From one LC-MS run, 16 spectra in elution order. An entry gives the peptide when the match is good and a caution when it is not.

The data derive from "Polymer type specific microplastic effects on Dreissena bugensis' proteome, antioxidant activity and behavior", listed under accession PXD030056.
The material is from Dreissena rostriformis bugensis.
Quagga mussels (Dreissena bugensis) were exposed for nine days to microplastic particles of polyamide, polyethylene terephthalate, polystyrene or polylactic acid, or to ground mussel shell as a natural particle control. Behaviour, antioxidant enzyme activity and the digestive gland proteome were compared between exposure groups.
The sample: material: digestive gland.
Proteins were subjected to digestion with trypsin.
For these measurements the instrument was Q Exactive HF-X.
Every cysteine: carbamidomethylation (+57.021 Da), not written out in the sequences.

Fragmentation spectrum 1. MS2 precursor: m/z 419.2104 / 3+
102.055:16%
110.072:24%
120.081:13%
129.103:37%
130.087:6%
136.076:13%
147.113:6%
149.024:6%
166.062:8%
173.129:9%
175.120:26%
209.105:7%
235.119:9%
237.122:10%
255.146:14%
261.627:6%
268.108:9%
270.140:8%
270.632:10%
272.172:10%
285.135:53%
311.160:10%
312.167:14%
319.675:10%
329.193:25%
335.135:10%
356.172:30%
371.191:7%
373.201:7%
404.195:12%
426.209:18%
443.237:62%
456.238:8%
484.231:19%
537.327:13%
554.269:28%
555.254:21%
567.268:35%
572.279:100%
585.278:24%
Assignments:
175.120	y1
272.172	y2
329.193	y3
443.237	y4
572.279	y5
285.135	b2
356.172	b3
484.231	b4
585.278	b5
255.146	y2-NH3
312.167	y3-NH3
426.209	y4-NH3
554.269	y5-H2O
555.254	y5-NH3
567.268	b5-H2O
456.238	a4
209.105	internal HA
102.055	imm. E
110.072	imm. H
120.081	imm. F
Likeliest peptide: FHAQTVENGPR
Confidence: firm
Cleavages seen: 9 of 10
Source protein: Staphylococcal nuclease domain-containing protein 1 (DPMN_051193, A0A9D4CJC2)
Position in protein: 692-702
Neutral mass: 1254.609 Da
Stretches of unproven order: F1-H2

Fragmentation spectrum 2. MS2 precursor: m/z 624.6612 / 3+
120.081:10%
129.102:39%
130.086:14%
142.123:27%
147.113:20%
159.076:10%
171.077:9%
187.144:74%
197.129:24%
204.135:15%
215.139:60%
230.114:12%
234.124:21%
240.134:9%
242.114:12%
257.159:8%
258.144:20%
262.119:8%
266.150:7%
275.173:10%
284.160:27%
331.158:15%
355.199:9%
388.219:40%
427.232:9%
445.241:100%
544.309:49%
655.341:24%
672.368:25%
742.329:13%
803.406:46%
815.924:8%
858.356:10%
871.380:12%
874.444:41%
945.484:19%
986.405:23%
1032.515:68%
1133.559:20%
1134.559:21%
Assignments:
147.113	y1
275.173	y2
129.102	y1-H2O
130.086	y1-NH3
257.159	y2-H2O
258.144	y2-NH3
215.139	a2
Likeliest peptide: IEKENALDKGEQLEQK
Confidence: tentative
Neutral mass: 1870.962 Da

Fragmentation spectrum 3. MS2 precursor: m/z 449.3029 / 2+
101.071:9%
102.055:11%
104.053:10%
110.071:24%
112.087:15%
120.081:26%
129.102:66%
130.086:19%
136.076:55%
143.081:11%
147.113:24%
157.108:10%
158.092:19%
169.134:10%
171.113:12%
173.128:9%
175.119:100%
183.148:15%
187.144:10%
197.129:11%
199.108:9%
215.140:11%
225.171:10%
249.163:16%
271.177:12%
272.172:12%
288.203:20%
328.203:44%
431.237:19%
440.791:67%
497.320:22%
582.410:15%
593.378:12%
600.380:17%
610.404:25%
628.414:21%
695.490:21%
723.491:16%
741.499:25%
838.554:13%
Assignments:
175.119	y1
288.203	y2
628.414	y5
741.499	y6
497.320	b4
249.163	b4(2+)
610.404	b5
723.491	b6
157.108	y1-H2O
158.092	y1-NH3
271.177	y2-NH3
593.378	b5-NH3
582.410	a5
695.490	a6
440.791	prec-NH3(2+)
101.071	imm. Q
112.087	imm. R-NH3
Likeliest peptide: RLVQLLR
Confidence: firm
Cleavages seen: 5 of 6
Neutral mass: 896.591 Da
Stretches of unproven order: V3-Q4

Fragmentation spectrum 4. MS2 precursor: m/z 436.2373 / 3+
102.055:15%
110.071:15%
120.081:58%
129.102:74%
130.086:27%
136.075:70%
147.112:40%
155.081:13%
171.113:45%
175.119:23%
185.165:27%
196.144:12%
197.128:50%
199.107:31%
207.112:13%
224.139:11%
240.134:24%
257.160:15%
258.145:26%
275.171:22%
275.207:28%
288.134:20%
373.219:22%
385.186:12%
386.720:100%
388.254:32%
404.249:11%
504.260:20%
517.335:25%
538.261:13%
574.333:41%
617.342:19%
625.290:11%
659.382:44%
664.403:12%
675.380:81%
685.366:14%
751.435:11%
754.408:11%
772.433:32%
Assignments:
147.112	y1
275.207	y2
404.249	y3
517.335	y4
664.403	y5
751.435	y6
129.102	y1-H2O
130.086	y1-NH3
224.139	b2-H2O
538.261	b5-H2O
625.290	b6-H2O
102.055	imm. E
120.081	imm. F
Likeliest peptide: QLEANSFLEKK
Confidence: firm
Cleavages seen: 6 of 10
Source protein: Proteasome subunit alpha type (DPMN_093928, A0A9D4R1C7)
Position in protein: 172-182
Neutral mass: 1305.690 Da
Stretches of unproven order: Q1-N5

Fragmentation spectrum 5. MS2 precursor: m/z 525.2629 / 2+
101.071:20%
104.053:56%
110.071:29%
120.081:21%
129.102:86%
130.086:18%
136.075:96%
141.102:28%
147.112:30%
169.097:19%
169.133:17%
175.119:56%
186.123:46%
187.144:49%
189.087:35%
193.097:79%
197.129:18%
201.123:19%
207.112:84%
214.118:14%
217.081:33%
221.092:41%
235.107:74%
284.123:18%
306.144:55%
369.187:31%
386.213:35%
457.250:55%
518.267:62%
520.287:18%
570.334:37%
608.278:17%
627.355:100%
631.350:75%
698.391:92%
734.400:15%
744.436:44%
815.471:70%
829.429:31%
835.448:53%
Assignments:
175.119	y1
386.213	y3
457.250	y4
570.334	y5
627.355	y6
698.391	y7
829.429	y8
221.092	b2
369.187	y3-NH3
193.097	a2
104.053	imm. M
136.075	imm. Y
Likeliest peptide: GYMAGLAPNR
Confidence: firm
Cleavages seen: 7 of 9
Source protein: glutamine--fructose-6-phosphate transaminase (isomerizing) (DPMN_029945, A0A9D4RHL1)
Position in protein: 200-209
Neutral mass: 1048.511 Da
Stretches of unproven order: G1-Y2, P8-N9

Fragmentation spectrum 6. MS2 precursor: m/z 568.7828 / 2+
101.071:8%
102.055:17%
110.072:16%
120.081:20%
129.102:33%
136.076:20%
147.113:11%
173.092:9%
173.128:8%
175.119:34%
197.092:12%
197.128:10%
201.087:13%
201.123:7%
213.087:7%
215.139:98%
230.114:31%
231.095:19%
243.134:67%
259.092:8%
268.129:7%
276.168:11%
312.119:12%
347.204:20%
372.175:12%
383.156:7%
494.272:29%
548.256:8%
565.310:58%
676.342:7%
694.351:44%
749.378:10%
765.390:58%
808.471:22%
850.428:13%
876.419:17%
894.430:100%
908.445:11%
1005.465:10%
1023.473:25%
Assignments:
175.119	y1
276.168	y2
347.204	y3
494.272	y4
565.310	y5
694.351	y6
765.390	y7
894.430	y8
1023.473	y9
243.134	b2
372.175	b3
676.342	y6-H2O
876.419	y8-H2O
1005.465	y9-H2O
215.139	a2
173.092	internal AT
201.087	internal EA
231.095	internal EE-CO
259.092	internal EE
102.055	imm. E
120.081	imm. F
Likeliest peptide: LEEAEAFATR
Confidence: firm
Cleavages seen: 9 of 9
Source protein: Paramyosin (DPMN_112278, A0A9D4QQI0)
Position in protein: 720-729
Neutral mass: 1135.551 Da
Stretches of unproven order: none

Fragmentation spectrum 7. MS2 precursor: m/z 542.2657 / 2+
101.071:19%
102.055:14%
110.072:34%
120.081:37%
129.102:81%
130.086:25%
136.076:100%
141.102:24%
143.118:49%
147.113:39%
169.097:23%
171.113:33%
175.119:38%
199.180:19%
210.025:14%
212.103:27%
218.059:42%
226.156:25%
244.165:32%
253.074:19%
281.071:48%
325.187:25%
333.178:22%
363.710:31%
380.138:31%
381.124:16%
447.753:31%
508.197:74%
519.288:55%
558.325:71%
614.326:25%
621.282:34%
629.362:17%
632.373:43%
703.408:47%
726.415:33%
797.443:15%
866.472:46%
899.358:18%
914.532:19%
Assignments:
175.119	y1
519.288	y5
632.373	y6
703.408	y7
866.472	y8
218.059	b2
381.124	b3
136.076	imm. Y
Likeliest peptide: GCYALSVTGR
Confidence: firm
Cleavages seen: 5 of 9
Source protein: Transcription elongation factor SPT4 (DPMN_163004, A0A9D4EUZ6)
Position in protein: 83-92
Neutral mass: 1082.517 Da
Stretches of unproven order: G1-C2, S6-G9

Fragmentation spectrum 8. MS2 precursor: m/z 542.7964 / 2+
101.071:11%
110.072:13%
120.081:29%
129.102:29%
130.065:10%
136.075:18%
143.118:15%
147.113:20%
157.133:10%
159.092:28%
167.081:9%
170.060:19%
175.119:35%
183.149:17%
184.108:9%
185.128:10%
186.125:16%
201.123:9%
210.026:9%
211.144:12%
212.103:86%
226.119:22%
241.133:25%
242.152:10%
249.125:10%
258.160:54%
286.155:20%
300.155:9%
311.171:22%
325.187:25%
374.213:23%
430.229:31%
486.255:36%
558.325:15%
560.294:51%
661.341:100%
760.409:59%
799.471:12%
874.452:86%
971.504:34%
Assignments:
175.119	y1
374.213	y3
560.294	y4
661.341	y5
760.409	y6
874.452	y7
971.504	y8
486.255	y8(2+)
211.144	b2
325.187	b3
183.149	a2
184.108	internal PN-CO
201.123	internal VT
212.103	internal PN
311.171	internal PNV
101.071	imm. Q
159.092	imm. W
Likeliest peptide: IPNVTWAQR
Confidence: firm
Cleavages seen: 7 of 8
Source protein: CS domain-containing protein (DPMN_059632, A0A9D4HGT2)
Position in protein: 10-18
Neutral mass: 1083.578 Da
Stretches of unproven order: A7-Q8

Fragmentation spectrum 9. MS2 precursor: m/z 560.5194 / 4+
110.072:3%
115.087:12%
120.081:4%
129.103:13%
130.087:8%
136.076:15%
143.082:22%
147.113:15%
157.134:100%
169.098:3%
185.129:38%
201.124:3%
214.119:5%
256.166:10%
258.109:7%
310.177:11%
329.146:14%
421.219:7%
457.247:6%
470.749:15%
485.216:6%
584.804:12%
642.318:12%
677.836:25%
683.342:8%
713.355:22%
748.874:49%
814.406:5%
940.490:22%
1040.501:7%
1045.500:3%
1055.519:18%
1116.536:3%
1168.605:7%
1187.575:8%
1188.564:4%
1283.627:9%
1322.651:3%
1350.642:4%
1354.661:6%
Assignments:
485.216	y3
421.219	y3-CH4SO
1187.575	b10-H2O
1188.564	b10-NH3
110.072	imm. H
136.076	imm. Y
Likeliest peptide: TKQYAELAYHSYDAIYM(ox)R
Confidence: tentative
Neutral mass: 2238.048 Da

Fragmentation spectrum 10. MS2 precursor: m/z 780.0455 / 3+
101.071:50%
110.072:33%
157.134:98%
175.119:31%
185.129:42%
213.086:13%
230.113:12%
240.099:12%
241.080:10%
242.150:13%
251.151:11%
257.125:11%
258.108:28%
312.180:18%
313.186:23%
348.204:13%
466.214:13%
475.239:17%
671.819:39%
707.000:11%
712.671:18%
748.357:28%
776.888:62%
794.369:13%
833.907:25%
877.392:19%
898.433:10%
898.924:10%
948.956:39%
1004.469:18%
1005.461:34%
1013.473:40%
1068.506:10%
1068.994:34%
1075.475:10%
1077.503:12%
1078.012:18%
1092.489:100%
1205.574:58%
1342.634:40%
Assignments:
175.119	y1
312.180	y2
475.239	y3
748.357	y5
877.392	y6
1005.461	y7
1092.489	y8
1205.574	y9
1342.634	y10
671.819	y10(2+)
776.888	y12(2+)
833.907	y13(2+)
898.433	y14(2+)
948.956	y15(2+)
1013.473	y16(2+)
1077.503	y17(2+)
185.129	b2
313.186	b3
1075.475	y8-NH3
1004.469	y16-H2O(2+)
1068.506	y17-H2O(2+)
1068.994	y17-NH3(2+)
157.134	a2
230.113	internal QE-CO
240.099	internal QE-H2O
242.150	internal LQ
251.151	internal LH
258.108	internal QE
348.204	internal PLH
101.071	imm. Q
110.072	imm. H
1078.012	y17(2+) iso1
Likeliest peptide: ALQETENPLHISQECLYHR
Confidence: firm
Cleavages seen: 15 of 18
Source protein: Tektin (DPMN_034403, A0A9D4M8L3)
Position in protein: 202-220
Neutral mass: 2337.115 Da
Stretches of unproven order: A1-L2, P8-L9, C15-L16

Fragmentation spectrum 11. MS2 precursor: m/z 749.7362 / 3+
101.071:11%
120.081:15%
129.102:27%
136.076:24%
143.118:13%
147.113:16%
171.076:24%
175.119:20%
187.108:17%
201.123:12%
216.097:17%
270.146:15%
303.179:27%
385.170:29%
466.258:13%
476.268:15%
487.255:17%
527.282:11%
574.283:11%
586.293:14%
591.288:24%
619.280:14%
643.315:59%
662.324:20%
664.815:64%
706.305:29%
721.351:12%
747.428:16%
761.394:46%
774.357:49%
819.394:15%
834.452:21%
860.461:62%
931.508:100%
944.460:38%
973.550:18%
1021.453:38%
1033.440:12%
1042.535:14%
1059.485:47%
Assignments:
147.113	y1
476.268	y4
747.428	y7
834.452	y8
931.508	y9
466.258	y9(2+)
591.288	b6
662.324	b7
761.394	b8
860.461	b9
973.550	b10
129.102	y1-H2O
1042.535	y10-NH3
101.071	imm. Q
Likeliest peptide: ADAPHVAVVLTNQPSGTIDTIK
Confidence: good
Cleavages seen: 10 of 21
Source protein: VWFA domain-containing protein (DPMN_173140, A0A9D4E249)
Position in protein: 70-91
Neutral mass: 2246.187 Da
Stretches of unproven order: A1-V6, T11-Q13, G16-I18, D19-I21

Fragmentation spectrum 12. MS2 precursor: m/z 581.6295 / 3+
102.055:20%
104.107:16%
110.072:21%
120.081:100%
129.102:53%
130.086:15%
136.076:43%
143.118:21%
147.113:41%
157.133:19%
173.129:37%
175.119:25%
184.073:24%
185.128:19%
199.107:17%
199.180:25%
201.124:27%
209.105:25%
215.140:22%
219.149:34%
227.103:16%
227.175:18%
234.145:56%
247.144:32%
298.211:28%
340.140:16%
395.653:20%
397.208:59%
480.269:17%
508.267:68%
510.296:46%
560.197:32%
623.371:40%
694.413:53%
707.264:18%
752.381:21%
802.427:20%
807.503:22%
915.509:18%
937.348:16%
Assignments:
147.113	y1
752.381	y6
508.267	b4
129.102	y1-H2O
130.086	y1-NH3
480.269	a4
102.055	imm. E
120.081	imm. F
136.076	imm. Y
Likeliest peptide: RFGFPEGTVELYAEK
Confidence: tentative
Neutral mass: 1741.867 Da
Likely also present: AHM(ox)GM(ox)FTELAILYSK [z=3] - b2 209.105, y2 234.145, y3 397.208, y4 510.296, b5 560.197, y6 694.413, b6 707.264, y7 807.503, b8 937.348

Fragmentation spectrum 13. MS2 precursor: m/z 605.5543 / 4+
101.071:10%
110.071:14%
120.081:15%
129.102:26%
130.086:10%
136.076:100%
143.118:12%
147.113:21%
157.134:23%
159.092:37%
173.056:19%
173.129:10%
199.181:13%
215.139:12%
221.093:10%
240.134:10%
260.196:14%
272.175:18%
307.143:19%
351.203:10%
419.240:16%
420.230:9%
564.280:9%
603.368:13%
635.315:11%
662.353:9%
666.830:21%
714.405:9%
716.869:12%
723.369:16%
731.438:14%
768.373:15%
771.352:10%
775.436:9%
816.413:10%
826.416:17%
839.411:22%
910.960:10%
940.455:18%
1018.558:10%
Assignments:
272.175	y2
419.240	y3
768.373	y6
716.869	y12(2+)
816.413	b8
826.416	b16(2+)
110.071	imm. H
120.081	imm. F
159.092	imm. W
Likeliest peptide: GSAGIWMINGPPNIDKPHDFPR
Confidence: tentative
Neutral mass: 2418.188 Da

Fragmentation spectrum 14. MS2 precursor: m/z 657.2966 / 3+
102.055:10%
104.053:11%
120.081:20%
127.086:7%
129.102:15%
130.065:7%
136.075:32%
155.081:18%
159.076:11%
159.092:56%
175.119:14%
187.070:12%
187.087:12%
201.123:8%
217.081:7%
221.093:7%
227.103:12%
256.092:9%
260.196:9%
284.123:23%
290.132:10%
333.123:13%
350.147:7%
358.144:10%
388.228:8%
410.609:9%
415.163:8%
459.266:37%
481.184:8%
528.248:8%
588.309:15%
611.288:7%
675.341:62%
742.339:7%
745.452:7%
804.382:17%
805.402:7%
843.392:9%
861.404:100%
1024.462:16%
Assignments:
175.119	y1
388.228	y3
459.266	y4
588.309	y5
675.341	y6
804.382	y7
861.404	y8
155.081	b2
284.123	b3
415.163	b4
528.248	b5
843.392	y8-H2O
611.288	b6-H2O
127.086	a2
159.076	internal GE-CO
187.070	internal GE
217.081	internal ES
227.103	internal PE
358.144	internal PEM
102.055	imm. E
104.053	imm. M
120.081	imm. F
159.092	imm. W
Likeliest peptide: GPEMLTM(ox)WFGESEANVR
Confidence: firm
Cleavages seen: 11 of 16
Source protein: ATPase AAA-type core domain-containing protein (DPMN_084470, A0A9D3YDV8)
Position in protein: 41-57
Neutral mass: 1968.868 Da
Stretches of unproven order: G1-P2, T6-F9, N15-V16

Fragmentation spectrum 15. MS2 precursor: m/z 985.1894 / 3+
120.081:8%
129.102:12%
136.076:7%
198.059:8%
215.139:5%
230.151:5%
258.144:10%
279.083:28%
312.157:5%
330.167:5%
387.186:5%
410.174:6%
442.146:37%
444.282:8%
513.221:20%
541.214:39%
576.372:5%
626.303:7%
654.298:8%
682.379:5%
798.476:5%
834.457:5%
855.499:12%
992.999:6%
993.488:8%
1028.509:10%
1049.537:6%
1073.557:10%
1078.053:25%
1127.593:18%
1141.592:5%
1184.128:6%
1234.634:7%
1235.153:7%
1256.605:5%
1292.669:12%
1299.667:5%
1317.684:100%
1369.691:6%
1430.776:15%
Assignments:
576.372	y5
1028.509	y8
1141.592	y9
1369.691	y11
834.457	y14(2+)
992.999	y17(2+)
1049.537	y18(2+)
1078.053	y19(2+)
1127.593	y20(2+)
1184.128	y21(2+)
258.144	b3
682.379	b7-H2O
129.102	a2
230.151	a3
312.157	internal TLD-H2O
330.167	internal TLD
387.186	internal GTLD
136.076	imm. Y
Likeliest peptide: VGTLDTLVGLSDDLGKLDIYCESITKK
Confidence: firm
Cleavages seen: 11 of 26
Source protein: V-type proton ATPase subunit C (DPMN_015319, A0A9D4S624)
Position in protein: 45-71
Neutral mass: 2952.546 Da
Stretches of unproven order: V1-T3, L4-T6, S11-D13, L14-K16, L17-D18, Y20-E22, S23-K27

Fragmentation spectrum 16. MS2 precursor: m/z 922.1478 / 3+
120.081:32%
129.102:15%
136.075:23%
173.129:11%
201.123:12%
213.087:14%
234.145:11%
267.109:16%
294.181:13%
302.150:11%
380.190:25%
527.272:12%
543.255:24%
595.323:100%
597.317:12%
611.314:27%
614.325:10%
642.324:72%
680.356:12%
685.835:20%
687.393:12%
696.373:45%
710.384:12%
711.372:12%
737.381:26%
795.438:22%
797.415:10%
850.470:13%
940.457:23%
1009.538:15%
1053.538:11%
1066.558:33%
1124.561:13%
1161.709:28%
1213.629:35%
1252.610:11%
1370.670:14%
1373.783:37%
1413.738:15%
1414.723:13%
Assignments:
294.181	y2
595.323	y5
696.373	y6
795.438	y7
1009.538	y9
1066.558	y10
1213.629	y11
1413.738	y13
267.109	b2
380.190	b3
543.255	b4
642.324	b5
940.457	b9
1053.538	b10
527.272	b10(2+)
1124.561	b11
129.102	y1-H2O
614.325	a5
173.129	internal SL-CO
201.123	internal SL
302.150	internal PGF
120.081	imm. F
136.075	imm. Y
Likeliest peptide: EHLYVPGSGLAQVSLFGDVVTPGFFK
Confidence: firm
Cleavages seen: 15 of 25
Source protein: CD109 antigen (DPMN_173336, A0A9D4E4W8)
Position in protein: 981-1006
Neutral mass: 2763.422 Da
Stretches of unproven order: E1-H2, P6-G9, Q12-V13, S14-L15, D18-V19, P22-F24, F25-K26
Likely also present: GGGSIVLVSSFAGYTPM(ox)EFLGPYSVSK [z=3] - y2 234.145, y6 680.356, y7 737.381, y8 850.470, y12 1370.670